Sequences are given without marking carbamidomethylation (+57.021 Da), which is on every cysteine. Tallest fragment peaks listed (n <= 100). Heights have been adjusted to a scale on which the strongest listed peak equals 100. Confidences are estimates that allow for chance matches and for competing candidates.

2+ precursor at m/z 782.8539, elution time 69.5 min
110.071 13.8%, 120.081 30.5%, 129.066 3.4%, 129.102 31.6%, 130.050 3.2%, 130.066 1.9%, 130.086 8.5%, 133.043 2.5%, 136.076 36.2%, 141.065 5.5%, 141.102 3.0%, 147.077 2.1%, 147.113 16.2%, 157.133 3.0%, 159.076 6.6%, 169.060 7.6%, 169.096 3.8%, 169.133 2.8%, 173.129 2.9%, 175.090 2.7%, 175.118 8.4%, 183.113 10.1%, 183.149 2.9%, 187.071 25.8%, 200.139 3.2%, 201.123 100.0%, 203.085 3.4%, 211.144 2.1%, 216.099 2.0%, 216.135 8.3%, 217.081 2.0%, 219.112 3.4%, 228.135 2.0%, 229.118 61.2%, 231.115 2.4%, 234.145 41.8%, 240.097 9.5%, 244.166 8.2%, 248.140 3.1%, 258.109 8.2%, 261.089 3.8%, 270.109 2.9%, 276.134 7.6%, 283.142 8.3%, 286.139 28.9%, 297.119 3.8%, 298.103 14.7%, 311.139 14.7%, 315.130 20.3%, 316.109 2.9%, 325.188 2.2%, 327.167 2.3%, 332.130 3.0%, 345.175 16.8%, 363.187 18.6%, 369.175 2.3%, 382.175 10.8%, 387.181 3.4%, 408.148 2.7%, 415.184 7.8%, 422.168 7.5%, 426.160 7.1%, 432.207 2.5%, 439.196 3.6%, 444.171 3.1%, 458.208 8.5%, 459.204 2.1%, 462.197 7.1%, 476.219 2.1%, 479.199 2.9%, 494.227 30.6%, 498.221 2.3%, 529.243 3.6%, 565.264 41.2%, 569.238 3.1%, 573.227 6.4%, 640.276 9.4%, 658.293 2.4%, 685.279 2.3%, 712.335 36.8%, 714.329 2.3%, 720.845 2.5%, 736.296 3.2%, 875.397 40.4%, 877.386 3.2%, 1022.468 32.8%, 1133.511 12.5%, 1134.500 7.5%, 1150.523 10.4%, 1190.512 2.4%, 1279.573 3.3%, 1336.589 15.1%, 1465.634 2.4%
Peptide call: VEGEQFYFAMESK (prob. 0.99)
Calculated mass: 1563.6915 Da
Mass error: +1.1 ppm
Explained intensity: 80%
Backbone bonds with an ion: 12 of 12
Measured neutral mass: 1563.693 Da
Ion assignments: y1 at 147.11, y2 at 234.15, y3 at 363.19, y4 at 494.23, y5 at 565.26, y6 at 712.34, y7 at 875.40, y8 at 1022.47, y9 at 1150.52, y10 at 1279.57, y11 at 1336.59, y12 at 1465.63, b2 at 229.12, b3 at 286.14, b4 at 415.18, y1-H2O at 129.10, y1-NH3 at 130.09, y2-H2O at 216.14, y3-H2O at 345.18, y4-H2O at 476.22, a2 at 201.12, internal EG-CO at 159.08, internal EG-H2O at 169.06, internal AM-CO at 175.09, internal EG at 187.07, internal AM at 203.09, internal ES at 217.08, internal FA at 219.11, internal EQ-H2O at 240.10, internal QF-CO at 248.14, internal EQ at 258.11, internal ME at 261.09, internal QF at 276.13, internal FY-CO at 283.14, internal GEQ-H2O at 297.12, internal FY at 311.14, internal GEQ at 315.13, internal AME at 332.13, internal YFA at 382.18, internal QFY at 439.20, internal EGEQ at 444.17, internal FYF at 458.21, internal GEQF at 462.20, internal FAME at 479.20, internal FYFA at 529.24, immonium F at 120.08, immonium Y at 136.08

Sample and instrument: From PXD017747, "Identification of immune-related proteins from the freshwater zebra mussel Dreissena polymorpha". Sampled organism(s): Dreissena polymorpha. The digest was prepared with trypsin. The instrument was Q Exactive HF.